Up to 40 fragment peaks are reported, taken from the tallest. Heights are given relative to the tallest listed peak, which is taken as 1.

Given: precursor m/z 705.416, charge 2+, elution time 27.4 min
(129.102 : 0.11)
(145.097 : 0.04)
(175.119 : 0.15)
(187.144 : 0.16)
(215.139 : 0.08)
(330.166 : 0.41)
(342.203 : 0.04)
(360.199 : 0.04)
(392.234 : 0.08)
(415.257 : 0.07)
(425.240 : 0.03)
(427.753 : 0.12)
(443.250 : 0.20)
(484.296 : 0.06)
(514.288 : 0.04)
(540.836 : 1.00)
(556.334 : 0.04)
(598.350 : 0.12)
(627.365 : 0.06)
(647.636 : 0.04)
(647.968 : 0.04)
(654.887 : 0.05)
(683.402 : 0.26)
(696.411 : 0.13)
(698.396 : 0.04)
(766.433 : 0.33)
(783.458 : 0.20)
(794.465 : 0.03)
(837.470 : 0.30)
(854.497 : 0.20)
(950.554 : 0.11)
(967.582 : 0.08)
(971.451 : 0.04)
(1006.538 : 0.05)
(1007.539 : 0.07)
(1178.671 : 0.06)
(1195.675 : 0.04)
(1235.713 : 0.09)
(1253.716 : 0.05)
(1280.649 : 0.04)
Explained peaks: 175.119 is y1; 360.199 is y3; 783.458 is y7; 392.234 is y7^2; 854.497 is y8; 427.753 is y8^2; 967.582 is y9; 484.296 is y9^2; 540.836 is y10^2; 598.350 is y11^2; 654.887 is y12^2; 215.139 is b2; 330.166 is b3; 443.250 is b4; 556.334 is b5; 627.365 is b6; 1235.713 is b12; 766.433 is y7-NH3; 837.470 is y8-NH3; 950.554 is y9-NH3; 1178.671 is y11-NH3; 425.240 is b4-H2O; 187.144 is a2; 415.257 is a4; 696.411 is prec-H2O^2; 342.203 is int. LDL
Putative peptide: TLDLIAPIGRGQR
Probability: 99%
PTMs: none; Molecular formula: C61H108N20O18; Calculated monoisotopic mass: 1408.8150 Da; Explained intensity: 82%; Backbone bonds with an ion: 8 of 12; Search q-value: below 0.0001; From protein: Transcription termination factor Rho (rho, B2UQ10); Protein positions: 398-410; Taxon: Akkermansia muciniphila; Order not fixed by the main ion series: P7-R10, G11-Q12

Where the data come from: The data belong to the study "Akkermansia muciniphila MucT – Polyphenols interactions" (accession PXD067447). The sample was prepared from Akkermansia muciniphila ATCC BAA-835. Conditions of this sample: strain: MucT (ATCC BAA-835); material: cells; medium: basal medium; treatment: vehicle control; time: 21 h. The protease used was trypsin. Fragmentation: HCD; instrument: Orbitrap Exploris 480.